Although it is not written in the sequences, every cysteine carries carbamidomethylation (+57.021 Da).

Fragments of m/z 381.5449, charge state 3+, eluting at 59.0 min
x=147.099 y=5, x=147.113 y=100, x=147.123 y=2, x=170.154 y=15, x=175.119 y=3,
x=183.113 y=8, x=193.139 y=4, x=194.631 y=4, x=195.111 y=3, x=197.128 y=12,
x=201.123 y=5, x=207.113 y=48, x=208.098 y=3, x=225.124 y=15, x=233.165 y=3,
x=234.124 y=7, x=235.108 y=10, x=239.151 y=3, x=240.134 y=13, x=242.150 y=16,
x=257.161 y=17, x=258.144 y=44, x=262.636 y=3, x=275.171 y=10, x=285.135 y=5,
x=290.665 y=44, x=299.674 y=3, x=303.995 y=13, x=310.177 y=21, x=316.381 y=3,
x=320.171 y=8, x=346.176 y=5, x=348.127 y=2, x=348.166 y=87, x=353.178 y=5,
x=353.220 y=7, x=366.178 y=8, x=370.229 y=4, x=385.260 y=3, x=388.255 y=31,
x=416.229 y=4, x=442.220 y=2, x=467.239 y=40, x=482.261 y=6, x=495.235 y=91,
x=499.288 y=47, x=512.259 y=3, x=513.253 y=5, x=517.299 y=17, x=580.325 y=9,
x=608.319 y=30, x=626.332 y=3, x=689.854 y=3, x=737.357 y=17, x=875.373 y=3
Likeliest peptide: EVHFLELQK
Match confidence: very strong
Runners-up: -
Mods: none; Elemental formula: C53H83N13O15; Intensity explained: 61%; Backbone bonds with an ion: 6 of 8; Protein match: Nuclear mitotic apparatus protein 1 (NUMA1, A0ABI0P0E9); Protein positions: 178-186
Annotated peaks:
- 147.113: y1
- 495.235: b4-18
- 348.166: b3-18
- 499.288: y4-18
- 258.144: y2-17
- 388.255: y3
- 608.319: b5-18
- 257.161: y2-18
- 737.357: b6-18
- 517.299: y4
- 242.150: internal LQ
- 275.171: y2
- 366.178: b3
- 513.253: b4
- 285.135: internal HF
- 201.123: a2
- 194.631: y3^2
- 626.332: b5

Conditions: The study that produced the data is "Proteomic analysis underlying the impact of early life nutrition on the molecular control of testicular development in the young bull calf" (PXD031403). The sample under study is from Bos taurus. The sample: material: testes parenchyma. Protease used: trypsin. Mass spectrometer Q Exactive, fragmentation HCD.